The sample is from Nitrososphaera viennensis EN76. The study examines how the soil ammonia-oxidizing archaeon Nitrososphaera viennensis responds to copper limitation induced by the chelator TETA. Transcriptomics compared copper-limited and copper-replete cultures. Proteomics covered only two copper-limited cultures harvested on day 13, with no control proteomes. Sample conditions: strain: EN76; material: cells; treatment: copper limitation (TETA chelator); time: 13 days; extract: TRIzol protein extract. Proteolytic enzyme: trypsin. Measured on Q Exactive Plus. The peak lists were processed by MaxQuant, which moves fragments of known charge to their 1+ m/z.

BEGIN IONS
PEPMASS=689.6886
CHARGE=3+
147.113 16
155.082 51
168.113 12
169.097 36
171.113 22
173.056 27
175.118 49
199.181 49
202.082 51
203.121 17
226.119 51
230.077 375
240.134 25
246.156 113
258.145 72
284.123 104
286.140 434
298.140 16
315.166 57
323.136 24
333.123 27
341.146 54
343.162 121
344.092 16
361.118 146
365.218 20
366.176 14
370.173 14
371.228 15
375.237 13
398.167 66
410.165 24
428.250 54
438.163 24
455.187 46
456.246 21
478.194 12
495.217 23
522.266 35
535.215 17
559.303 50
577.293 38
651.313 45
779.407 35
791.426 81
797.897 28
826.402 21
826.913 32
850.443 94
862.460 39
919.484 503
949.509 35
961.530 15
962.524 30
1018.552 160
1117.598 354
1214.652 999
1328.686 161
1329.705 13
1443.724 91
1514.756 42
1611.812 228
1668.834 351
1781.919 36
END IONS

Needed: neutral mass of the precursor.
In daltons, 2066.044, from (m/z − 1.00728) × 3.

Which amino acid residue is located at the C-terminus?
R, arginine.

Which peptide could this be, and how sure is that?
GDIIGPADNPPAVAKEFEAR [0.99]

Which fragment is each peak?
155.08 (internal GP), 169.10 (internal PA), 171.11 (internal IG), 173.06 (b2), 175.12 (y1), 202.08 (internal DN-CO), 226.12 (internal GPA), 230.08 (internal DN), 246.16 (y2), 258.15 (a3), 284.12 (internal PAD), 286.14 (b3), 341.15 (internal GPAD), 365.22 (internal PPAV), 398.17 (internal PADN), 428.25 (a5), 456.25 (b5), 495.22 (internal PADNP), 522.27 (y4), 559.30 (y10 2+), 651.31 (y5), 779.41 (y6), 797.90 (y15-NH3 2+), 826.40 (y16-NH3 2+), 850.44 (y7), 949.51 (y8), 1117.60 (y10), 1214.65 (y11), 1328.69 (y12), 1443.72 (y13), 1514.76 (y14), 1611.81 (y15), 1668.83 (y16), 1781.92 (y17)

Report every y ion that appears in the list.
y1, y2, y4, y5, y6, y7, y8, y10, y11, y12, y13, y14, y15, y16 and y17.

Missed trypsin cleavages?
1 (after K15).

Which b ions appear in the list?
b2, b3 and b5.